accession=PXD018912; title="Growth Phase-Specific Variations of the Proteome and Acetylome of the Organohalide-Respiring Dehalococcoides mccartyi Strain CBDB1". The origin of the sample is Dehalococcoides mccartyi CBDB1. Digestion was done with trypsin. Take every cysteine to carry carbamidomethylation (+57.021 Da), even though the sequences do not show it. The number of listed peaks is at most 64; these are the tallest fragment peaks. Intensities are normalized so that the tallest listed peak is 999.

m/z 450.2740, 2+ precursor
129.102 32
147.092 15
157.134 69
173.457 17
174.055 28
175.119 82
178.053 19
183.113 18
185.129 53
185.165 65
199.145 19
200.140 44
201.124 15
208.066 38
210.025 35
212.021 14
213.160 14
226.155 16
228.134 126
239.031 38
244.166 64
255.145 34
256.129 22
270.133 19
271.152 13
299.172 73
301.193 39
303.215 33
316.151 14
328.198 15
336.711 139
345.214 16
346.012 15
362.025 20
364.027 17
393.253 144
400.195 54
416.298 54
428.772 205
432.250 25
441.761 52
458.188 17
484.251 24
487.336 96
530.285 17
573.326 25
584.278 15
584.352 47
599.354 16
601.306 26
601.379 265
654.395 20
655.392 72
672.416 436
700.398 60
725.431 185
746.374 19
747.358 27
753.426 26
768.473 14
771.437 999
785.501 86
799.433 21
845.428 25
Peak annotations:
157.134 LA-CO internal
175.119 y1
185.129 LA internal
200.140 a2
228.134 b2
299.172 b3
301.193 y5++
303.215 y2
328.198 y6-NH3++
336.711 y6++
393.253 y7++
416.298 y3
441.761 p-NH3++
484.251 b5
487.336 y4
584.352 y5-NH3
601.379 y5
655.392 y6-NH3
672.416 y6
725.431 b7
768.473 y7-NH3
785.501 y7
Interpretation: (carb)-ALANAIKR
Assignment confidence: high
Precursor mass error: -1.6 ppm
Intensity explained: 49%
Protein: Small ribosomal subunit protein bS18 (rpsR, Q3ZY14)
Position in protein: 68-75
Organism: Dehalococcoides mccartyi
Neutral mass: 898.533 Da
Order not shown by the fragments: none